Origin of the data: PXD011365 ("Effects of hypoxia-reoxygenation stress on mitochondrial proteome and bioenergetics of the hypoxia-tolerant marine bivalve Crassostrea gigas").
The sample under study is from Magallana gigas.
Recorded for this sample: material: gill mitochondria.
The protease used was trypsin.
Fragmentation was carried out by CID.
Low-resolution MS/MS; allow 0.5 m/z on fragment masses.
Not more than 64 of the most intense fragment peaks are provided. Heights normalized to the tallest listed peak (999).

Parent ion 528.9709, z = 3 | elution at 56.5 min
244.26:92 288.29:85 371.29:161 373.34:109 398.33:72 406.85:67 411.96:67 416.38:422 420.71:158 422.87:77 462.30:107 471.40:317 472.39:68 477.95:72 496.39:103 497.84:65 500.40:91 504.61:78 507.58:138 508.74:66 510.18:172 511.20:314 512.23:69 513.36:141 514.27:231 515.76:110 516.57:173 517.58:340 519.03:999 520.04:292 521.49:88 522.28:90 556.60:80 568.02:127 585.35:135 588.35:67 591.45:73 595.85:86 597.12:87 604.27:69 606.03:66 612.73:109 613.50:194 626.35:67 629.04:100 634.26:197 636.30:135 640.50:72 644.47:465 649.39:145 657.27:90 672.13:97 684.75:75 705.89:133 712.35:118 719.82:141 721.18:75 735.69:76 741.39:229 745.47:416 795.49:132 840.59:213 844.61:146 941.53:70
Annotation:
519.03 → b(9)-H2O(2+)
644.47 → y(5)
416.38 → y(3)
745.47 → y(6)
471.40 → b(8)(2+)
840.59 → b(7)
613.50 → b(5)
371.29 → b(3) or b(6)(2+)
844.61 → y(7)
649.39 → b(11)(2+)
513.36 → y(4)-H2O
585.35 → b(10)(2+)
705.89 → b(12)(2+)
373.34 → y(6)(2+)
500.40 → b(4)
288.29 → y(2)
422.87 → y(7)(2+)
640.50 → b(11)-H2O(2+)
398.33 → y(3)-H2O
477.95 → y(8)-H2O(2+)
941.53 → b(8)
411.96 → b(7)-H2O(2+)
ID: KIEELQVTIDQLR - very strong
Molecular formula: C69H121N19O23 | Calculated mass: 1583.8883 Da | Mass error: +1.6 ppm | Matched intensity: 47% | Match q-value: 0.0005 | Protein's organism: Magallana gigas | Order not fixed by the main ion series: K1-E4, I9-D10